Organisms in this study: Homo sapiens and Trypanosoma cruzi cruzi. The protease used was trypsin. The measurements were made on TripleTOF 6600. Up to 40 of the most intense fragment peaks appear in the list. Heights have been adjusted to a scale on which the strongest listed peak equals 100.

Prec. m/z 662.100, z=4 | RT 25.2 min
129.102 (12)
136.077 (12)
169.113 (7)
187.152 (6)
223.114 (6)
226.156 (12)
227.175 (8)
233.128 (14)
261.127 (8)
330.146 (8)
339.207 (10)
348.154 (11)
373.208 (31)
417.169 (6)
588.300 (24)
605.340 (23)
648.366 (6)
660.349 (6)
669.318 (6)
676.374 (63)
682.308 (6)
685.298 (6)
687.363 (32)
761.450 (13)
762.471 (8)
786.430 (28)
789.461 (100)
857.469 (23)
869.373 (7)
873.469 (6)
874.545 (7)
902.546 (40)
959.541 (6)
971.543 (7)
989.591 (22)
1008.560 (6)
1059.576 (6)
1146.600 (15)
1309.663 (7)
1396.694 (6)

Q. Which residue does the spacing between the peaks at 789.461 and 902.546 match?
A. gap=113.085; residue=leucine or isoleucine (L/I); residue mass=113.084

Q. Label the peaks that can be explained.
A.
  136.077 Y immonium
  226.156 int(PK)
  227.175 int(LL)
  330.146 int(SPY-H2O)
  348.154 int(SPY)
  373.208 y3
  588.300 y5
  605.340 b5
  660.349 b12-NH3²⁺
  676.374 b6
  687.363 y6
  786.430 y7
  789.461 b7
  857.469 y8
  874.545 a8
  902.546 b8
  1059.576 y10
  1146.600 y11
  1309.663 y12
  1396.694 y13

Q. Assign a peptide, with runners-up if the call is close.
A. RYTIAALLSPYSYSTTAVVTNPKE, confident